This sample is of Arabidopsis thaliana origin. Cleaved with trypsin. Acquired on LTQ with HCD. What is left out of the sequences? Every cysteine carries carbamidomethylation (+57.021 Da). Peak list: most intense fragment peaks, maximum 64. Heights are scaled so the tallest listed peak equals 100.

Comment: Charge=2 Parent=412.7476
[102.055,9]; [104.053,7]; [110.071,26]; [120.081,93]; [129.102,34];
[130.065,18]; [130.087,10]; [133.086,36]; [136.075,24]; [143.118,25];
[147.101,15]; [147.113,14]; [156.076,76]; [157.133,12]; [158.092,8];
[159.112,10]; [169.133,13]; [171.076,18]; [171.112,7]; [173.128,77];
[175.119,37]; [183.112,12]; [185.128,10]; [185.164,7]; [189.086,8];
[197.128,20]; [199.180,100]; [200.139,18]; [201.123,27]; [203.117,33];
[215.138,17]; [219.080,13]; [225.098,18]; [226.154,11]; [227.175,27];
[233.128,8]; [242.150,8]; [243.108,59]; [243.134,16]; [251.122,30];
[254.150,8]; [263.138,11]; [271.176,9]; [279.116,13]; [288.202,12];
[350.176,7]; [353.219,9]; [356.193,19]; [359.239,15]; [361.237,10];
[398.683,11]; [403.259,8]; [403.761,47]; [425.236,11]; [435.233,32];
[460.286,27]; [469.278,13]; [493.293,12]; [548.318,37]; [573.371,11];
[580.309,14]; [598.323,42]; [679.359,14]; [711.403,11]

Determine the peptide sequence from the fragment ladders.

A precursor at m/z 412.7476 with charge 2+ means a neutral mass of 823.481 Da.

Start at 19.018 (water plus a proton) and follow the y series from the C-terminus:
y1 156.076: +137.058 = H
y2 243.108: +87.032 = S
y3 356.193: +113.085 = L/I
y4 469.278: +113.085 = L/I
y5 598.323: +129.045 = E
y6 711.403: +113.080 = L/I
Step from the last y ion to MH+: 113.08 = L/I

The spectrum is assigned to LLEILSH, calculated mass 823.480 Da. Note that the steps do not separate L from I.

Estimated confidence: near certain, 99%
Assigned peaks:
156.08  y1
243.11  y2
356.19  y3
469.28  y4
598.32  y5
711.40  y6
227.18  b2
225.10  y2-H2O
580.31  y5-H2O
199.18  a2
102.06  E immonium
110.07  H immonium